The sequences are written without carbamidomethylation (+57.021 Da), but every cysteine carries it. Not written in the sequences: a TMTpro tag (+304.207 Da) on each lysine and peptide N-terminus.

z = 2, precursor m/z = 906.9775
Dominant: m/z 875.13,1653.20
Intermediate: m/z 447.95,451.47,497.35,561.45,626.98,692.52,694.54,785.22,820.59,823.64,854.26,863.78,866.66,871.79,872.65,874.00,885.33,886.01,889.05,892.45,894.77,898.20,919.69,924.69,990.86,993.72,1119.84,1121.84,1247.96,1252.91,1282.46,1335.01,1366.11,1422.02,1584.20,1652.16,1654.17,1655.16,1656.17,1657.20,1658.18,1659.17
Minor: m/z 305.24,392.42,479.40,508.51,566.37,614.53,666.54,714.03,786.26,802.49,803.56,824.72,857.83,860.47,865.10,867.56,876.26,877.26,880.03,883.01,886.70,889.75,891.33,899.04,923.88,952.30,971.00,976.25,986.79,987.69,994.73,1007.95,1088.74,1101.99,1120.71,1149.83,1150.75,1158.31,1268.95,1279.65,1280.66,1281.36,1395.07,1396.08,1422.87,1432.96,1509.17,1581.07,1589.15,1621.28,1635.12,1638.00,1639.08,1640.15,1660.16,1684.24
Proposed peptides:
1) SSSQEAVQMLSSVR (confident)
Modified residues: only the fixed ones
Calculated mass: 1811.9372 Da
Matched intensity: 31%
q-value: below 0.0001
Protein match: Tetratricopeptide repeat protein 27 (TTC27, Q6P3X3)
Protein positions: 779-792
Protein's organism: Homo sapiens
Stretches of unproven order: S11-R14
Peak annotations: 392.42 -> b(1); 479.40 -> b(2); 561.45 -> y(5); 566.37 -> b(3); 666.54 -> a(4); 692.52 -> y(6); 694.54 -> b(4); 803.56 -> y(7)-NH3; 820.59 -> y(7); 823.64 -> b(5); 824.72 -> b(5) iso1; 866.66 -> a(6); 894.77 -> b(6); 898.20 -> precursor-H2O²⁺; 919.69 -> y(8); 990.86 -> y(9); 993.72 -> b(7); 994.73 -> b(7) iso1; 1119.84 -> y(10); 1120.71 -> y(10) iso1; 1121.84 -> b(8); 1247.96 -> y(11); 1252.91 -> b(9); 1335.01 -> y(12); 1366.11 -> b(10); 1422.02 -> y(13); 1422.87 -> y(13) iso1

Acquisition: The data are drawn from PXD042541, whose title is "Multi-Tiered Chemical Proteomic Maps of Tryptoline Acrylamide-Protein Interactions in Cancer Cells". The sample comes from Homo sapiens. Protein digestion was performed with trypsin. The method of fragmentation was CID. Fragment m/z values are accurate only to about 0.5.